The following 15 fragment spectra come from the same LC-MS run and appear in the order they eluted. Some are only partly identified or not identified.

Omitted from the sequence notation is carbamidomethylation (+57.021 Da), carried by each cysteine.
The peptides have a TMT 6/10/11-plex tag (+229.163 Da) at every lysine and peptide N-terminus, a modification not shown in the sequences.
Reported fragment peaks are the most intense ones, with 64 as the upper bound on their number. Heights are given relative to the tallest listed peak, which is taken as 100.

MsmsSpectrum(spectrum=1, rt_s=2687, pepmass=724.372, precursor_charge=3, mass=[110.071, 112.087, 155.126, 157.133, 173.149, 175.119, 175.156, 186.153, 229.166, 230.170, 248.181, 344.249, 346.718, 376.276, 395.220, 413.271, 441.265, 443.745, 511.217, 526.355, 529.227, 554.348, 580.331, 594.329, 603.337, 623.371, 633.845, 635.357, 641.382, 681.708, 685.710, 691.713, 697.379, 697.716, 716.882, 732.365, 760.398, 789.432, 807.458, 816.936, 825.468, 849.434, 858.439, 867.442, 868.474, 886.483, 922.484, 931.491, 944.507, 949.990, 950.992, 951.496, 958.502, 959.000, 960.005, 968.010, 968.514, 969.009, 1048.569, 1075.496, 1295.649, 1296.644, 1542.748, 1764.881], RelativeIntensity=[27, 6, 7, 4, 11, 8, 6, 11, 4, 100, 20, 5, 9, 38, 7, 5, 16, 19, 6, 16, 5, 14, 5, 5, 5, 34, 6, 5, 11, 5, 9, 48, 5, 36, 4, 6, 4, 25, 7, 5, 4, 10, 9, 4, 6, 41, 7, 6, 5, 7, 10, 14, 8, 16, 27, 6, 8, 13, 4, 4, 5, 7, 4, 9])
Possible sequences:
* PNISPS[Phospho]HSRPPGGSDK - weak, 50%
* PNISPSHS[Phospho]RPPGGSDK - weak, 45%
Labelled peaks under the best match: imm H (110.071), imm R-NH3 (112.087), intact tag (230.170), y1 (376.276), y6(2+) (395.220), a2 (413.271), b2 (441.265), y7(2+) (443.745), internal PPGGSD (511.217), a3 (526.355), b3 (554.348), b9-H3PO4(2+) (594.329), b4-H2O (623.371), y10(2+) (633.845), y4 (635.357), b4 (641.382), parent-H3PO4(3+) (691.713), y12-H3PO4(2+) (716.882), y13-H3PO4(2+) (760.398), y6 (789.432), b6-H3PO4 (807.458), y14-H3PO4(2+) (816.936), b15-H3PO4(2+) (849.434), y7-H2O (868.474), y7 (886.483), b7-H3PO4 (944.507)

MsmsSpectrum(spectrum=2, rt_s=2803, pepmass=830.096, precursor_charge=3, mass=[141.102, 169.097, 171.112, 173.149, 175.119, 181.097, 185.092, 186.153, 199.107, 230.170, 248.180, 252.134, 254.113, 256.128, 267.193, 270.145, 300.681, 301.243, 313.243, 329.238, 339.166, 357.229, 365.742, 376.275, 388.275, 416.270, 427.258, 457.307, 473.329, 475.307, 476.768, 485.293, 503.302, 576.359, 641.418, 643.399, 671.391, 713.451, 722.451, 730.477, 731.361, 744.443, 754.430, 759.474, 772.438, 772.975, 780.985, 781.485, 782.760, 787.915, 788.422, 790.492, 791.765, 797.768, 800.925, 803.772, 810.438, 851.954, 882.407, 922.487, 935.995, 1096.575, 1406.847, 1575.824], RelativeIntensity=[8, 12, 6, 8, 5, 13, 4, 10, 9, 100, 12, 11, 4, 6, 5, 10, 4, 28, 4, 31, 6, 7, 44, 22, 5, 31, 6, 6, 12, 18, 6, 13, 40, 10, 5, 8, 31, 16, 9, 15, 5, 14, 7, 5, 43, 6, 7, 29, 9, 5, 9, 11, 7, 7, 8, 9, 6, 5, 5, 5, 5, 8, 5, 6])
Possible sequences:
* VSSPATPT[Phospho]ASSSSSTTPTRK - very weak, 30%
* VSSPATPTASSSSSTT[Phospho]PTRK - very weak, 15%
* VSSPATPTAS[Phospho]SSSSTTPTRK - very weak, 10%
* VSSPATPTASS[Phospho]SSSTTPTRK - very weak, 5%
Labelled peaks under the best match: internal PA-CO (141.102), internal PA (169.097), internal TP-CO (171.112), internal TP-H2O (181.097), internal SP (185.092), internal TP (199.107), intact tag (230.170), internal PAT-H2O (252.134), internal SPA (256.128), internal PAT (270.145), a1 (301.243), b1 (329.238), y4-NH3(2+) (357.229), y4(2+) (365.742), y1 (376.275), a2 (388.275), b2 (416.270), a3 (475.307), b3-H2O (485.293), b3 (503.302), a5 (643.399), b5 (671.391), y4-NH3 (713.451), y4 (730.477), a6 (744.443), b6-H2O (754.430), b6 (772.438)

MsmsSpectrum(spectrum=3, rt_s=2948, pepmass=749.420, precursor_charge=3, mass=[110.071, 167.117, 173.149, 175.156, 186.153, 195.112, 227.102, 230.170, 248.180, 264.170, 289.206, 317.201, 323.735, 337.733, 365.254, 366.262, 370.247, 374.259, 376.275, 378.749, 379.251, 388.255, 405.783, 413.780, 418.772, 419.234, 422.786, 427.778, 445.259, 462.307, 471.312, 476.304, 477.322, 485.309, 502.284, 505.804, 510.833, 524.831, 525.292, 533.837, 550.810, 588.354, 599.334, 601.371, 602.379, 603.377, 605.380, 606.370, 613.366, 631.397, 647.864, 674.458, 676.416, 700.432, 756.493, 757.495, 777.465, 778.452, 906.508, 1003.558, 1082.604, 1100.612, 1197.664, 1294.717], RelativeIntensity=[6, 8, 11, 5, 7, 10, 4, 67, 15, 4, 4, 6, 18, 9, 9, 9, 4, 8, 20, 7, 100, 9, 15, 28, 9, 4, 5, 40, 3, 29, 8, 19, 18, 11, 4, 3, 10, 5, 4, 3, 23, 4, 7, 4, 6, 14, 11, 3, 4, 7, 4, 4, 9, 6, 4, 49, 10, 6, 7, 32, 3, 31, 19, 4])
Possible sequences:
* SKT[Phospho]PPPPPQTAQTK as its M+1 isotope - very strong, 99%
Bonds covered: 8 of 13 | Order not fixed by the main ion series: T3-P5, P6-Q9
Labelled peaks: intact tag (230.170), a1 (289.206), b1 (317.201), b2(2+) (337.733), y1 (376.275), b3-H3PO4(2+) (379.251), b3-H2O(2+) (419.234), b4-H3PO4(2+) (427.778), b5-H3PO4(2+) (476.304), y2 (477.322), b6-H3PO4(2+) (524.831), b5(2+) (525.292), y3-NH3 (588.354), y3 (605.380), b2 (674.458), y4 (676.416), b3-H3PO4 (757.495), y5 (777.465), y8-NH3 (1082.604)

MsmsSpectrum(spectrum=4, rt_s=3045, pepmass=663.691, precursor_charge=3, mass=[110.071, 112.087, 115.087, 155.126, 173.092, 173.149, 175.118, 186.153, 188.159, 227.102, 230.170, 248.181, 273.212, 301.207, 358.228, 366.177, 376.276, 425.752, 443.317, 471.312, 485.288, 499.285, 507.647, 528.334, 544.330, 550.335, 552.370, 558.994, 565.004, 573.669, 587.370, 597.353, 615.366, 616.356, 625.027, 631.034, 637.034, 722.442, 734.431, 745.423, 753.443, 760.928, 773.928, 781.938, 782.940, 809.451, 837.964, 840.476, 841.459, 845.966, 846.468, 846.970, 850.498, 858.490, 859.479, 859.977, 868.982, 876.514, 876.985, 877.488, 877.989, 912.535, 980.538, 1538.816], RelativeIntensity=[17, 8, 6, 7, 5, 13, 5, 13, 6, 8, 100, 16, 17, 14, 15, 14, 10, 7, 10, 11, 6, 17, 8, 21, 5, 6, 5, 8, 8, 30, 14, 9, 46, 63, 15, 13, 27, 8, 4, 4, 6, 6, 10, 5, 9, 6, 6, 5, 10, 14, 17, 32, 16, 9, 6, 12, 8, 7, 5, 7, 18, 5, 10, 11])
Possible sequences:
* AGLGSPERPPKTS[Phospho]PG - strong, 85%
* AGLGSPERPPKT[Phospho]SPG - very weak, 15%
Bonds covered: 8 of 14 | Order not fixed by the main ion series: P6-E7, P9-S13, P14-G15
Labelled peaks under the best match: imm R-NH3 (112.087), y2 (173.092), intact tag (230.170), a1 (273.212), b1 (301.207), b2 (358.228), a3 (443.317), b3 (471.312), b8(2+) (499.285), b4 (528.334), internal PPK (552.370), a5 (587.370), b5-H2O (597.353), b5 (615.366), parent-H3PO4(3+) (631.034), b7 (841.459), b8-NH3 (980.538)

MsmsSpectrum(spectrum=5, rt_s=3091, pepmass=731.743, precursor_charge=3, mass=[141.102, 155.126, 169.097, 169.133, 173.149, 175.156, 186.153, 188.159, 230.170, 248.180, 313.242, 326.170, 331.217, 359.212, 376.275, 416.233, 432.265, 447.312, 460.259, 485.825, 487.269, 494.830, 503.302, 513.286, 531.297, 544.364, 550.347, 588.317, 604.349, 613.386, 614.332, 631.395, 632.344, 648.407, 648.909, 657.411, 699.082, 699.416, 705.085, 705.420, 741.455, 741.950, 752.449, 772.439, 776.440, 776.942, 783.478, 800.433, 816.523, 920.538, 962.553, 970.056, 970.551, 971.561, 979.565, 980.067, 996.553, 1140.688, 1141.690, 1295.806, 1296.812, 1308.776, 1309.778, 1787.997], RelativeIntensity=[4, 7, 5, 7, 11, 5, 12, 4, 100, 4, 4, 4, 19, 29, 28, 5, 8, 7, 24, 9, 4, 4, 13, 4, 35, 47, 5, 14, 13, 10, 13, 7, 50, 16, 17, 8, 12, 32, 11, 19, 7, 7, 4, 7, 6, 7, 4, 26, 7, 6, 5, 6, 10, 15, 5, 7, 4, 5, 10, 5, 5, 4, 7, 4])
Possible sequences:
* ETATPAPVEKS[Phospho]PAK - very strong, 99%
Bonds covered: 9 of 13 | Order not fixed by the main ion series: P5-A6, P7-V8, E9-S11
Labelled peaks: internal PA-CO (141.102), internal PA (169.097), intact tag (230.170), internal PVE (326.170), a1 (331.217), b1 (359.212), y1 (376.275), a2 (432.265), y2 (447.312), b2 (460.259), y5-H3PO4(2+) (485.825), a3 (503.302), b3-H2O (513.286), b3 (531.297), y3 (544.364), y6-H3PO4(2+) (550.347), a4 (604.349), y4-H3PO4 (613.386), b4-H2O (614.332), b4 (632.344), y8-H3PO4(2+) (648.407), y8-H3PO4(2+) 13C (648.909), parent-H3PO4(3+) (699.082), y10-H2O(2+) (772.439), b11-H3PO4(2+) (776.440), b11-H3PO4(2+) 13C (776.942), b6 (800.433), b8 (996.553), y8-H3PO4 (1295.806), y8-H3PO4 13C (1296.812)

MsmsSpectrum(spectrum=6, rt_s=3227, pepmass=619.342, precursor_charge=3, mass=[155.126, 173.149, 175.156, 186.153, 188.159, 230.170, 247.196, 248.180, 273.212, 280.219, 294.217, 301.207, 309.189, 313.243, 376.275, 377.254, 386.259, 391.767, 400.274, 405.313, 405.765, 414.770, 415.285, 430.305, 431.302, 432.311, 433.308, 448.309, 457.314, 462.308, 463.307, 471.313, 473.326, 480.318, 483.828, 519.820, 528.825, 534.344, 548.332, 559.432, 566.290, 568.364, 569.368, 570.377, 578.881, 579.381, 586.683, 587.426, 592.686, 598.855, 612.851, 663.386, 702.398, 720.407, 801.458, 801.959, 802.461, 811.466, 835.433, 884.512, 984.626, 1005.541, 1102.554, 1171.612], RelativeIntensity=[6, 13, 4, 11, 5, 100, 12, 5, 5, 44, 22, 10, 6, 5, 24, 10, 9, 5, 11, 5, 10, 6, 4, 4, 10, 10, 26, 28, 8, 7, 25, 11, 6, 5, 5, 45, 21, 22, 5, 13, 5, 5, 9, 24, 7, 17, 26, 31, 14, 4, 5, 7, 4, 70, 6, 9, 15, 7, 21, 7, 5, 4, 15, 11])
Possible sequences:
* KPS[Phospho]GLNGEASK as its M+1 isotope - weak, 60%
Labelled peaks: intact tag (230.170), b1(2+) (294.217), y1 (376.275), b3-H3PO4(2+) (377.254), b4-H3PO4(2+) (405.765), b5-H3PO4(2+) (462.308), y2 (463.307), y3 (534.344), a1 (559.432), b1 (587.426), y4 (663.386), y5-H2O (702.398), y5 (720.407)

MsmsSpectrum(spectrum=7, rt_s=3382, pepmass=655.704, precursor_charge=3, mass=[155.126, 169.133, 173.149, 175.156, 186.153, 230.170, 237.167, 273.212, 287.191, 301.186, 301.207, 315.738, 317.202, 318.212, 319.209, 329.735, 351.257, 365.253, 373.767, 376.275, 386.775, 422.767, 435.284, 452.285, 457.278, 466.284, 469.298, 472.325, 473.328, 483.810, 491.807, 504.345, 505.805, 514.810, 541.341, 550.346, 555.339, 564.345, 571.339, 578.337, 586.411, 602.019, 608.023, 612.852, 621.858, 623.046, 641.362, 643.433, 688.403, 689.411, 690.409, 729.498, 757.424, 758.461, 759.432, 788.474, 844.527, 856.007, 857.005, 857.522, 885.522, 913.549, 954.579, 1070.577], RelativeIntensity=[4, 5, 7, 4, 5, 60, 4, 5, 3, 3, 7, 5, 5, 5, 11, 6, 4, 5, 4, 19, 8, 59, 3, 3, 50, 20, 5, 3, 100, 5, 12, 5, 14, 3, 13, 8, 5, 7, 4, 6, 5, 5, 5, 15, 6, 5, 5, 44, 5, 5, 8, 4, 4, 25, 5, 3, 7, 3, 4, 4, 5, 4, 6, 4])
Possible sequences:
* AKADS[Phospho]PVNGLPK as its M+1 isotope - strong, 90%
Bonds covered: 8 of 11 | Order not fixed by the main ion series: S5-N8
Labelled peaks: intact tag (230.170), y2(2+) (237.167), a1 (273.212), b1 (301.207), b2(2+) (329.735), b3(2+) (365.253), y1 (376.275), b4(2+) (422.767), b5-H3PO4(2+) (457.278), y2 (473.328), b6-H3PO4(2+) (505.805), b7-H3PO4(2+) (555.339), y3 (586.411), y4 (643.433), b3 (729.498), b4 (844.527), b5-H3PO4 (913.549)

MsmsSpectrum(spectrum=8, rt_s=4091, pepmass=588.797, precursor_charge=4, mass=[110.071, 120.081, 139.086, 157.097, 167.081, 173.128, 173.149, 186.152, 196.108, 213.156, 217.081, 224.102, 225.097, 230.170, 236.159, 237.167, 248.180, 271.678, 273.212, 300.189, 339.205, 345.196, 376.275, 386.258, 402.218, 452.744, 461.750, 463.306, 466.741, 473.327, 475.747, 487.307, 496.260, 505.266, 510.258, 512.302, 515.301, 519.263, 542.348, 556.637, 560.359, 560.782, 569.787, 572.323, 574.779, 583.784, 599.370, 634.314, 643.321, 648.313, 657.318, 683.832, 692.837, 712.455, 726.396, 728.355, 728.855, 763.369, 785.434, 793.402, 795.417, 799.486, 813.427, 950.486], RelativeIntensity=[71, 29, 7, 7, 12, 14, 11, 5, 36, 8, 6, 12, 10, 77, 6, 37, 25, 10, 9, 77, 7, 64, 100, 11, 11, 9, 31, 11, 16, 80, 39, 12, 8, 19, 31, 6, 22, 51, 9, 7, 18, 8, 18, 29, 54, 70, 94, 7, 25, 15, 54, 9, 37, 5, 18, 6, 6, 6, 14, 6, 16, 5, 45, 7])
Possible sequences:
* N[Deamidated]GIGPGSHSEFAAS[Phospho]IGSPK - weak, 40%
Labelled peaks: imm H (110.071), imm F (120.081), internal SE (217.081), internal SH (225.097), intact tag (230.170), y2(2+) (237.167), y3-H2O(2+) (271.678), y4-H2O(2+) (300.189), b1 (345.196), y1 (376.275), b2 (402.218), b8-H2O(2+) (466.741), y2 (473.327), b8(2+) (475.747), a3 (487.307), b9-H2O(2+) (510.258), b3 (515.301), b9(2+) (519.263), y3-H2O (542.348), y3 (560.359), b4 (572.323), b10-H2O(2+) (574.779), b10(2+) (583.784), y4-H2O (599.370), b11-H2O(2+) (648.313), b11(2+) (657.318), b12-H2O(2+) (683.832), b12(2+) (692.837), y5-H2O (712.455), b6 (726.396), b13(2+) (728.355), b13(2+) 13C (728.855), a7 (785.434), b7-H2O (795.417), y6-H3PO4 (799.486), b7 (813.427), b8 (950.486)

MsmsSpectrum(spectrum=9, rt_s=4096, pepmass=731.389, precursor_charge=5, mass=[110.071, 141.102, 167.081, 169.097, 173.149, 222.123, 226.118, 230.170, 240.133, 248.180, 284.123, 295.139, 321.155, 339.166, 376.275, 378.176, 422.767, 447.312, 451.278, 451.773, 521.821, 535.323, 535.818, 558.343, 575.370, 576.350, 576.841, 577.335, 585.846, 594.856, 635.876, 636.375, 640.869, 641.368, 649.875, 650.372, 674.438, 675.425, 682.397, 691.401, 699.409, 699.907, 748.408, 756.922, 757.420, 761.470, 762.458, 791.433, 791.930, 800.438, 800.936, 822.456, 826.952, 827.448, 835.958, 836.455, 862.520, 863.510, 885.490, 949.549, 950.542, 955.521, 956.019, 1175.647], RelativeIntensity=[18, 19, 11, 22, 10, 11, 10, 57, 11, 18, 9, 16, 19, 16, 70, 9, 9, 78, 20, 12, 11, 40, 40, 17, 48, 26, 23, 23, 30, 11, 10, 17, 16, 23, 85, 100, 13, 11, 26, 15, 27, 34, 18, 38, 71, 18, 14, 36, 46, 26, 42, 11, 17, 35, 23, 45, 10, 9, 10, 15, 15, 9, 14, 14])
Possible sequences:
* KQEGPATQVDSAVGT[Phospho]LPATSPQ[Deamidated]STSVQAK as its M+1 isotope - very weak, 35%
* KQEGPATQVDSAVGT[Phospho]LPATSPQSTSVQAK as its M+2 isotope - very weak, 35%
* KQEGPATQVDSAVGTLPATS[Phospho]PQSTSVQAK as its M+2 isotope - very weak, 15%
Labelled peaks under the best match: internal PA-CO (141.102), internal PA (169.097), internal GPA (226.118), intact tag (230.170), internal EGP (284.123), y1 (376.275), b3(2+) (422.767), y2 (447.312), b4(2+) (451.278), b6(2+) (535.323), y3-NH3 (558.343), y3 (575.370), b7-H2O(2+) (576.841), b7-NH3(2+) (577.335), b7(2+) (585.846), b8-H2O(2+) (640.869), b8-NH3(2+) (641.368), b8(2+) (649.875), b8(2+) 13C (650.372), y4 (674.438), b9(2+) (699.409), b9(2+) 13C (699.907), b10-NH3(2+) (748.408), b10(2+) (756.922), b10(2+) 13C (757.420), y5 (761.470), b11-H2O(2+) (791.433), b11-NH3(2+) (791.930), b11(2+) (800.438), b11(2+) 13C (800.936), b12-H2O(2+) (826.952), b12-NH3(2+) (827.448), b12(2+) (835.958), b12(2+) 13C (836.455), y6 (862.520), b13(2+) (885.490), y7 (949.549), b15-H3PO4(2+) (955.521), b15-H3PO4(2+) 13C (956.019), y9 (1175.647)

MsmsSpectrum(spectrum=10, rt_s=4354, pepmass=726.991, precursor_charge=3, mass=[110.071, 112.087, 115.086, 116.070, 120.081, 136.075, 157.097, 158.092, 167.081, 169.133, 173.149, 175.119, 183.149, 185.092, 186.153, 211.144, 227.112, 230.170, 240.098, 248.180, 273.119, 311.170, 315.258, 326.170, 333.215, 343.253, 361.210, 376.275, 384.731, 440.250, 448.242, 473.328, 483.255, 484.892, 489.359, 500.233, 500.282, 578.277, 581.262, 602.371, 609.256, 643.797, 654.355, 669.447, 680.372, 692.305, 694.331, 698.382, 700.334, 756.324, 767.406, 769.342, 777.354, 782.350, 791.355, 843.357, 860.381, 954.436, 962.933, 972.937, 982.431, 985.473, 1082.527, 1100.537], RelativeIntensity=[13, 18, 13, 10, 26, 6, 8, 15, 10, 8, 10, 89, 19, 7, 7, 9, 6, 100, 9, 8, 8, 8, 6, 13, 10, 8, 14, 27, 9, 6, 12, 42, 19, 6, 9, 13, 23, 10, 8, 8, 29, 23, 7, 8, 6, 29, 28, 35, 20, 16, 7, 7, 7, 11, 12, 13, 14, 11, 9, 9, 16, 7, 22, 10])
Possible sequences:
* MSCFSRPSMS[Phospho]PTPLDR as its M+1 isotope - moderate, 80%
* MSCFS[Phospho]RPSMSPTPLDR as its M+1 isotope - very weak, 5%
Labelled peaks under the best match: imm R-NH3 (112.087), imm F (120.081), y1-NH3 (158.092), y1 (175.119), intact tag (230.170), y2-NH3 (273.119), internal PLD (326.170), a1 (333.215), b1 (361.210), b2 (448.242), y4-NH3 (483.255), y4 (500.282), y6-H2O (680.372), y6 (698.382), y7-H3PO4 (767.406), y9-H3PO4 (985.473), y10-H3PO4 (1082.527)

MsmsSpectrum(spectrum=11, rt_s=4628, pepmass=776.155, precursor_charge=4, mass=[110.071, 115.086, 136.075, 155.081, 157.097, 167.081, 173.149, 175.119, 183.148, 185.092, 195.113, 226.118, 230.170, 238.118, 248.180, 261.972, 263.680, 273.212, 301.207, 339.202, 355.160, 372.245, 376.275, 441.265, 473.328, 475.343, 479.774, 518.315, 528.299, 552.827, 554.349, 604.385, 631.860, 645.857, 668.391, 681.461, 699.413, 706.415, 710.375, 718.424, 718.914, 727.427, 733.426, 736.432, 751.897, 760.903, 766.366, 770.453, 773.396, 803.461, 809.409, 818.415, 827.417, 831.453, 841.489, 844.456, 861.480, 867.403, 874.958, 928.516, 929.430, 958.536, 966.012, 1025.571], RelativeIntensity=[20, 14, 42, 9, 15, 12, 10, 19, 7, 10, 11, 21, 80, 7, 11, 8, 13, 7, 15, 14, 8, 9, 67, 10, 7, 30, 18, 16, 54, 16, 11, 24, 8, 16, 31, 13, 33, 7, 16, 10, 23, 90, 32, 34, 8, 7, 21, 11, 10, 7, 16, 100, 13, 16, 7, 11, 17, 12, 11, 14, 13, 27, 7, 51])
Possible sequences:
* AFKTES[Phospho]GEETDLISPPQEEVK - strong, 90%
* AFKT[Phospho]ESGEETDLISPPQEEVK - very weak, 10%
Bonds covered: 10 of 20 | Order not fixed by the main ion series: F2-E5, S6-D11, L12-S14
Labelled peaks under the best match: intact tag (230.170), a1 (273.212), b1 (301.207), internal PQE (355.160), y1 (376.275), y2 (475.343), y6(2+) (479.774), b5(2+) (518.315), y7(2+) (528.299), b6-H3PO4(2+) (552.827), y3 (604.385), b8-H3PO4(2+) (645.857), b9-H3PO4(2+) (710.375), y4 (733.426), b10-H3PO4(2+) (760.903), b11-H3PO4(2+) (818.415), y5-NH3 (844.456), y5 (861.480), b11(2+) (867.403), b12-H3PO4(2+) (874.958), y6 (958.536)

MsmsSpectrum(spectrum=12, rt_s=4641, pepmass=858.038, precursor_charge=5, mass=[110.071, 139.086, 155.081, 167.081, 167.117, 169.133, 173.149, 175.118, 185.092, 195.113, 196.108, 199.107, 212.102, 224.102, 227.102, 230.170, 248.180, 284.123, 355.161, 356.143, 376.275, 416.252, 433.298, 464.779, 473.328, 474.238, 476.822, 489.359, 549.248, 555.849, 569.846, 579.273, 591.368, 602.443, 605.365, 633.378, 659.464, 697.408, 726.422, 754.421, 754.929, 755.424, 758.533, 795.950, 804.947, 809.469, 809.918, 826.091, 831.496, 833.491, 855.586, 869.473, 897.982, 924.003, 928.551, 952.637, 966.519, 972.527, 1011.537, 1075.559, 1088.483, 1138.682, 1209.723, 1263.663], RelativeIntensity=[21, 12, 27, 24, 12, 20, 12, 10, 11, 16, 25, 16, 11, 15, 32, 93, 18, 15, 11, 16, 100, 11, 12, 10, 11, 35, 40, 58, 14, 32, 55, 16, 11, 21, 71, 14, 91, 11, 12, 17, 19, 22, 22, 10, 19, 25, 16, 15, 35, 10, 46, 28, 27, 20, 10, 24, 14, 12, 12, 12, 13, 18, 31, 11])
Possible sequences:
* EDKPPLAPSGGTEGPEQPPPPCPSQTGS[Phospho]PPVGLIK - weak, 60%
* EDKPPLAPSGGTEGPEQPPPPCPSQT[Phospho]GSPPVGLIK - very weak, 20%
* EDKPPLAPSGGTEGPEQPPPPCPS[Phospho]QTGSPPVGLIK - very weak, 15%
Labelled peaks under the best match: internal GP (155.081), internal PS-H2O (167.081), internal PP-CO (167.117), internal PS (185.092), internal PP (195.113), internal PE-CO (199.107), internal PE (227.102), intact tag (230.170), internal EGP (284.123), internal PEQ (355.161), y1 (376.275), b3(2+) (416.252), b4(2+) (464.779), b2 (474.238), y7(2+) (476.822), y2 (489.359), internal PPPPC (549.248), b6(2+) (569.846), y3 (602.443), b7(2+) (605.365), y4 (659.464), b9(2+) (697.408), b11(2+) (754.421), b11(2+) 13C (754.929), y5 (758.533), b12-H2O(2+) (795.950), b12(2+) (804.947), b3 (831.496), y6 (855.586), b13(2+) (869.473), b14(2+) (897.982), b4 (928.551), y7 (952.637), b6 (1138.682), b7 (1209.723)

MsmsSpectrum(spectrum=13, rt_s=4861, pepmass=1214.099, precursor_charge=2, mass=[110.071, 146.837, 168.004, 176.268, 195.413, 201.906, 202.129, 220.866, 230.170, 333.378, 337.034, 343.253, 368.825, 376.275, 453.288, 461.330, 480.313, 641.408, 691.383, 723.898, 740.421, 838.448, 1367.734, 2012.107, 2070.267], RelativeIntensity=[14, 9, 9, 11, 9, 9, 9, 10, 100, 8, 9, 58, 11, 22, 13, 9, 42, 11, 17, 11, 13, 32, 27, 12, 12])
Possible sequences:
* LHSS[Phospho]NPNLSTLDFGEEK as its M+1 isotope - weak, 45%
* LHS[Phospho]SNPNLSTLDFGEEK as its M+1 isotope - very weak, 20%
* LHS[Phospho]SNPN[Deamidated]LSTLDFGEEK - very weak, 10%
* LHSSNPNLS[Phospho]TLDFGEEK as its M+1 isotope - very weak, 5%
Labelled peaks under the best match: imm H (110.071), intact tag (230.170), b1 (343.253), y1 (376.275), b2 (480.313), y4 (691.383), y5 (838.448), y10 (1367.734)

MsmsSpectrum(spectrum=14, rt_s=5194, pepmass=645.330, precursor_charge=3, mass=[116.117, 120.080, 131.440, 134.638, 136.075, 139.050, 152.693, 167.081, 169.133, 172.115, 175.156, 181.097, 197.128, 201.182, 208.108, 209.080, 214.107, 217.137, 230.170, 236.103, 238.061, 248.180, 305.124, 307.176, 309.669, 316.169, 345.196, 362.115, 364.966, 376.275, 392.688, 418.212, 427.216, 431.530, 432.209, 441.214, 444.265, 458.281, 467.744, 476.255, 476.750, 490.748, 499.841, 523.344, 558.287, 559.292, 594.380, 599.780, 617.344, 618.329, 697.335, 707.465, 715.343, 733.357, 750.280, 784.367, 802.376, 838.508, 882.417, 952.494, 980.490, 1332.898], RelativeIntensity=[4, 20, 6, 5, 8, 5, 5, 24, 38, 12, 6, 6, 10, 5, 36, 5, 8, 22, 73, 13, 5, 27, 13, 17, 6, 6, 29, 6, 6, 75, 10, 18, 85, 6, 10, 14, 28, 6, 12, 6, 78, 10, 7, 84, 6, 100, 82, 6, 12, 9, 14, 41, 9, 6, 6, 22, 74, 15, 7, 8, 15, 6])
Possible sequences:
* DVN[Deamidated]S[Phospho]SSPVMLAFK - strong, 90%
Bonds covered: 8 of 12 | Order not fixed by the main ion series: S4-V8
Labelled peaks: imm F (120.080), internal PV-CO (169.133), internal PV (197.128), intact tag (230.170), internal MLA (316.169), b1 (345.196), y1 (376.275), b2 (444.265), y2 (523.344), b3 (559.292), y3 (594.380), y4 (707.465), b5-H3PO4 (715.343), b6-H3PO4 (802.376), y5 (838.508)

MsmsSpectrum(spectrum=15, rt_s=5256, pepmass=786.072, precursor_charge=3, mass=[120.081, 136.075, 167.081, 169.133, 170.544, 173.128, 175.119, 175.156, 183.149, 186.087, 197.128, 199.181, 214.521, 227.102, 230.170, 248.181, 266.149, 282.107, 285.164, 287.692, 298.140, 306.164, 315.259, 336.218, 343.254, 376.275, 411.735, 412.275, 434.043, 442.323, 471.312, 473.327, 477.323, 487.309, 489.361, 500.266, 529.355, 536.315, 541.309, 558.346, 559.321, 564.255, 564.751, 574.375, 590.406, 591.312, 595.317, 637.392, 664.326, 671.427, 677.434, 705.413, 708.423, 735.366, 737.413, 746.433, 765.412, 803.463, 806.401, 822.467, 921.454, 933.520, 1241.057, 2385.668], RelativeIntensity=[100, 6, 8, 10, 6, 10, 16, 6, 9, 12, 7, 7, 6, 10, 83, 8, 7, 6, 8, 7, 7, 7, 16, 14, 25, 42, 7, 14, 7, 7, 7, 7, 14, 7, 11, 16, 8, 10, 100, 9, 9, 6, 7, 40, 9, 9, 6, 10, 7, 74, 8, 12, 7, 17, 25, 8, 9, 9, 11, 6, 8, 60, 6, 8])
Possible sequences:
* IS[Phospho]PGAAGGAEDGFFVPPTK - very strong, 99%
Bonds covered: 8 of 18 | Order not fixed by the main ion series: S2-G4, G7-V15
Labelled peaks: imm F (120.081), internal AGG (186.087), intact tag (230.170), y3(2+) (287.692), a1 (315.259), y4(2+) (336.218), b1 (343.254), y1 (376.275), b2-H3PO4 (412.275), y2 (477.323), y3 (574.375), b5-H3PO4 (637.392), b4 (664.326), y4 (671.427), b6-H3PO4 (708.423), b5 (735.366), b6 (806.401), b8-H3PO4 (822.467)

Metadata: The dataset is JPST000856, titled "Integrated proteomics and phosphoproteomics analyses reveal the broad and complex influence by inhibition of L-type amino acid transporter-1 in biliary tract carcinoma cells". The sample derives from Homo sapiens. The sample: strain: HuCCT1; material: biliary tract cancer cells; extract: IMAC phosphopeptide enrichment. The proteins had been digested by trypsin. Source instrument: Q Exactive.